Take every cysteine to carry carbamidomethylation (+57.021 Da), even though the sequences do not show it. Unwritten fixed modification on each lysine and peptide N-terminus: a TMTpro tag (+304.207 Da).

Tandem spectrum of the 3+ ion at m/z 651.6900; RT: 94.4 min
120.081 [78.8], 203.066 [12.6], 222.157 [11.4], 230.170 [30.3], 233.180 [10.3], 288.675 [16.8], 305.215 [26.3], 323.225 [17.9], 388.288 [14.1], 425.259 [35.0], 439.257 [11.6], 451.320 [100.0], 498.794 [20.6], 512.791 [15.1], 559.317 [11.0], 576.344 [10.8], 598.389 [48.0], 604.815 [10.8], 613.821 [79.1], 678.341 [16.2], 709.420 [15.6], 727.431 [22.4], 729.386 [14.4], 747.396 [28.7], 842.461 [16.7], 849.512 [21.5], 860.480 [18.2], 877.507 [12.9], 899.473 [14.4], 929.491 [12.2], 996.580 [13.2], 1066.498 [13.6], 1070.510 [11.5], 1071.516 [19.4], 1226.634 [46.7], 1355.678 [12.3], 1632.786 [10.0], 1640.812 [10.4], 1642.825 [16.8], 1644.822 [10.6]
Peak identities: 451.320 y1, 598.389 y2, 727.431 y3, 842.461 y4, 929.491 y5, 576.344 b2, 288.675 b2++, 877.507 b5, 439.257 b5++, 512.791 b6++, 1226.634 b8, 613.821 b8++, 1355.678 b9, 678.341 b9++, 709.420 y3-H2O, 559.317 b2-NH3, 747.396 b4-NH3, 860.480 b5-NH3, 604.815 b8-H2O++, 849.512 a5, 203.066 int SD, 120.081 imm F, 305.215 tag ion
Call: RDTSLFSDEFK 99%
Mods: only the fixed ones; Chemical formula: C75[13C]14H139N17[15N]4O27; Explained intensity: 70%; Bonds covered: 7 of 10; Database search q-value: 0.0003; Protein's organism: Mus musculus; Order taken from the database: R1-D2, T3-L5

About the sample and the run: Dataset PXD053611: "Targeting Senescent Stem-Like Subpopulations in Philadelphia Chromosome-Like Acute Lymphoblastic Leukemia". Sampled organism(s): Mus musculus. The sample: run type: fraction series; material: leukemia cells from xenograft; health: CRLF2-rearranged Ph-like B-cell acute lymphoblastic leukemia; treatment: ruxolitinib in vivo; extract: TiO2 phosphopeptide enrichment; mixed channels: ruxolitinib 0, 3, 7, 28, 56 days in two xenograft models; fraction: 20. Enzyme used for proteolysis: trypsin. Fragmentation was carried out by HCD, with Q Exactive HF as the instrument.